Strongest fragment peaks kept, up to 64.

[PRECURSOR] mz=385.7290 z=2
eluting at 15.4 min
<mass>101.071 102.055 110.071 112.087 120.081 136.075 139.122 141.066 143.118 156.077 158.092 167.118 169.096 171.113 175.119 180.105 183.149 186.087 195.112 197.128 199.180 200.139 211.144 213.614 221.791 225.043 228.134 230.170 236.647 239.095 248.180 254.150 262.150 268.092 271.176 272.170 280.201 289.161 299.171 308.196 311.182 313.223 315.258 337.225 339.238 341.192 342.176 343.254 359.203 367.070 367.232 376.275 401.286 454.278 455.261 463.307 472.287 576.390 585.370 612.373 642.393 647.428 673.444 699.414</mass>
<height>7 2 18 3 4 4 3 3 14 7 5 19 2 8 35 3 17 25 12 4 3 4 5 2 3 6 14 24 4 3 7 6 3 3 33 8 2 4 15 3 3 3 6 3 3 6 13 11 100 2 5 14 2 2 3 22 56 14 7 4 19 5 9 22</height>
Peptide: AGGLLPSR, near certain
PTMs: none
Calculated monoisotopic mass: 769.4446 Da
Mass error: -1.5 ppm
Cleavages seen: 7 of 7
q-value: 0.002
Order not shown by the fragments: none
Assigned peaks: 101.071: a2; 112.087: imm. R-NH3; 143.118: int(GL-CO); 158.092: a3; 171.113: int(GL); 175.119: y1; 183.149: int(LP-CO); 186.087: b3; 211.144: int(LP); 228.134: y4-NH3²⁺; 236.647: y4²⁺; 262.150: y2; 271.176: a4; 299.171: b4; 341.192: y3-H2O; 342.176: y3-NH3; 359.203: y3; 454.278: y4-H2O; 455.261: y4-NH3; 472.287: y4; 585.370: y5; 642.393: y6; 699.414: y7

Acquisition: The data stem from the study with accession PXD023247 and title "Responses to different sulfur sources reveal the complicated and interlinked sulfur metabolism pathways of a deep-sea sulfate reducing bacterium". Organism of origin: Oceanidesulfovibrio marinus. Experimental condition: run type: fraction series; strain: CS1; material: cells. Enzyme: trypsin. Run on Q Exactive Plus, fragmented with HCD.